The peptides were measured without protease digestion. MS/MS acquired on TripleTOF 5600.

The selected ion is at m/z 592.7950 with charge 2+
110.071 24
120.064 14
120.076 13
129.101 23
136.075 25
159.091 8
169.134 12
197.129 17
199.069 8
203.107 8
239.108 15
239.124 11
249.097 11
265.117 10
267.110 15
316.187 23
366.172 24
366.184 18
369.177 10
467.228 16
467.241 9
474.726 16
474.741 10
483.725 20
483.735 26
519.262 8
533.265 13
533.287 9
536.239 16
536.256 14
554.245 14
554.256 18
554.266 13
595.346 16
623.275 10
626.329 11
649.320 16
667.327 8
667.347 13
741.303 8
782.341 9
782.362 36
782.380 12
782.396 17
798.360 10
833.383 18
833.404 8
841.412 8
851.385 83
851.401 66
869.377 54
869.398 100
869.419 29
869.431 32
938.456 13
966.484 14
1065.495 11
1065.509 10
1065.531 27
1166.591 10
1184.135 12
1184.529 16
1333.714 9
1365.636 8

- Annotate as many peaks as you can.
  y1 +T at 120.06 | y3 +PV at 316.19 | b3 +VEH at 366.17 | b4 +T at 467.23 | b5 +S at 554.26 | b6 +L at 667.35 | b7 +D at 782.36 | b8 +S at 869.40 | b9 +P at 966.48 | b9^2 at 483.73 | b10 +V at 1065.53 | b10^2 at 533.27 | y9-H2O at 938.46 | b5-H2O at 536.24 | b6-H2O at 649.32 | b8-H2O at 851.39 | b9-H2O^2 at 474.73 | a8 at 841.41 | int(PV-CO) at 169.13 | int(PV) at 197.13 | int(EH-H2O) at 249.10 | int(EH) at 267.11 | Imm-H at 110.07

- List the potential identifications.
  1. VEHTSLDSPVT (prob. 0.99)

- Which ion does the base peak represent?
  m/z 869.398 represents b8, namely the first 8 residues (VEHTSLDS), charge 1+.

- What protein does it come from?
  HLA class II histocompatibility antigen, DP beta 1 chain (HLA-DPB1, P04440), residues 202 to 212.